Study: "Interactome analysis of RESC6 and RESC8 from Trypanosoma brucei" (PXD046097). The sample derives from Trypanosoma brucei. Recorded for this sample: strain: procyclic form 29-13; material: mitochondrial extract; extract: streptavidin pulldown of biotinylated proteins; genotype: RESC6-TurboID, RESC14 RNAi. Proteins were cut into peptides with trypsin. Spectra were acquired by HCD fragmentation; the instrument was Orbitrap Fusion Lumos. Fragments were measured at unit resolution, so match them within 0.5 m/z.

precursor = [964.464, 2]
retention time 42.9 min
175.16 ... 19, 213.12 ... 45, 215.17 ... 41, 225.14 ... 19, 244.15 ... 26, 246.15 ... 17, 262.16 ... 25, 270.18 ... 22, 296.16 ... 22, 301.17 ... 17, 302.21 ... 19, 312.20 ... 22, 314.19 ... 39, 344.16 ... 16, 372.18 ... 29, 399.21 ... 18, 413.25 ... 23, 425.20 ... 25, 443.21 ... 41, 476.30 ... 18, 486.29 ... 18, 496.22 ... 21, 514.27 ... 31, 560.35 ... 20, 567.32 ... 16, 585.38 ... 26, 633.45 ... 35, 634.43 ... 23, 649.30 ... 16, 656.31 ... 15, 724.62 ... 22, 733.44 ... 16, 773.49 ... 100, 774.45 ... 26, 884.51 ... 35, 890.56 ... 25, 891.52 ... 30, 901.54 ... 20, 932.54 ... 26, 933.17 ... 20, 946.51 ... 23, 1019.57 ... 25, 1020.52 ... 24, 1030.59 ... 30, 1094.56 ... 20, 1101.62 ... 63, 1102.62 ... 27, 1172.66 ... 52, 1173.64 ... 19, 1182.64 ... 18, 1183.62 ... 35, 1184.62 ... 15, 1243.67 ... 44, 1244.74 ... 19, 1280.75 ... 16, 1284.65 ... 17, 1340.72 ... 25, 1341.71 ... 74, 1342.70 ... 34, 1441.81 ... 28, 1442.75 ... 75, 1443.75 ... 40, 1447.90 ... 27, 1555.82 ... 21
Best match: EIPDTEAAAEQPAEDLTK
Match probability: 90%
Mods: none | Explained intensity: 30% | Backbone bonds with an ion: 7 of 17 | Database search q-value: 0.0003 | Protein's organism: Trypanosoma brucei | Order not fixed by the main ion series: E1-E6, P12-E14, D15-K18
Explained peaks: y7 (773.49); y10 (1101.62); y11 (1172.66); y12 (1243.67); a2 (215.17); y8-NH3 (884.51); y9 (1030.59); y10 isotope (1102.62); y7 isotope (774.45); a3 (312.20); y8 (901.54); y11 isotope (1173.64); y12 isotope (1244.74); b2-H2O (225.14); y4 (476.30)